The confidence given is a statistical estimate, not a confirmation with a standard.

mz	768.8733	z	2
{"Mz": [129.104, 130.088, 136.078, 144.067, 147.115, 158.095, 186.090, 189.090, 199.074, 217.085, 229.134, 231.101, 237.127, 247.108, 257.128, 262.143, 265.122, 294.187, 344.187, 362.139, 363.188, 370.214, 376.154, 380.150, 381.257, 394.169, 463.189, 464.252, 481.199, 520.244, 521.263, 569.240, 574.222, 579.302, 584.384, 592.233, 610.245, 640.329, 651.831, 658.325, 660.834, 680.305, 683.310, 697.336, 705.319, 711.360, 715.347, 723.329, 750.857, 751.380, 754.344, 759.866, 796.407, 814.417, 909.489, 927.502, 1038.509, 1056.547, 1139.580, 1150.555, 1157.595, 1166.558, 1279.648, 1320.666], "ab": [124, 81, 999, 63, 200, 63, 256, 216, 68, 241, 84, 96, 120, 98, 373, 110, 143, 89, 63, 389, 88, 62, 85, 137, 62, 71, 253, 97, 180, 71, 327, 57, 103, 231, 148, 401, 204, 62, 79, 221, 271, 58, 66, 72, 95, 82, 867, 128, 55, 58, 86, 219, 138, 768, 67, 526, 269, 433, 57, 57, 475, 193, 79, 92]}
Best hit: DTYTEIVGHGTTDK (prob. 0.99)
Modifications: none; Formula: C65H101N17O26; Mass error: +14.1 ppm; Explained intensity: 79%; Bonds covered: 12 of 13; From protein: Polyisoprenyl-teichoic acid--peptidoglycan teichoic acid transferase TagU (tagU, A0A7Z8D0E8); Protein's organism: Carnobacterium divergens; Neutral mass: 1535.732 Da; Stretches of unproven order: G10-T11
Annotated peaks: y(1) 147.115, y(2) 262.143, y(3) 363.188, y(5) 521.263, y(6) 658.325, y(7) 715.347, y(8) 814.417, y(9) 927.502, y(9)++ 464.252, y(10) 1056.547, y(11) 1157.595, y(11)++ 579.302, y(12) 1320.666, y(12)++ 660.834, y(13)++ 711.360, b(2) 217.085, b(3) 380.150, b(4) 481.199, b(5) 610.245, b(6) 723.329, y(1)-H2O 129.104, y(1)-NH3 130.088, y(7)-H2O 697.336, y(8)-H2O 796.407, y(9)-H2O 909.489, y(11)-H2O 1139.580, y(12)-H2O++ 651.831, b(2)-H2O 199.074, b(3)-H2O 362.139, b(4)-H2O 463.189, b(5)-H2O 592.233, b(6)-H2O 705.319, a(2) 189.090, parent-H2O++ 759.866, int. TE 231.101, int. TY-CO 237.127, int. TY 265.122, int. TEI 344.187, int. YTE-H2O 376.154, int. YTE 394.169, Y immonium 136.078
Likely interfering peptide: NAAIQGNLAYSEER, charge 2, m/z 768.39; its peaks: b(2) 186.090, b(3) 257.128, b(4) 370.214, y(4) 520.244, y(5) 683.310, y(6) 754.344, y(10) 1166.558, y(11) 1279.648

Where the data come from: Sample conditions: material: bacterial cells; medium: meat simulation medium; time: exponential growth phase. Peptides were generated by digestion with trypsin. How were the spectra acquired? On Q Exactive HF-X, using HCD.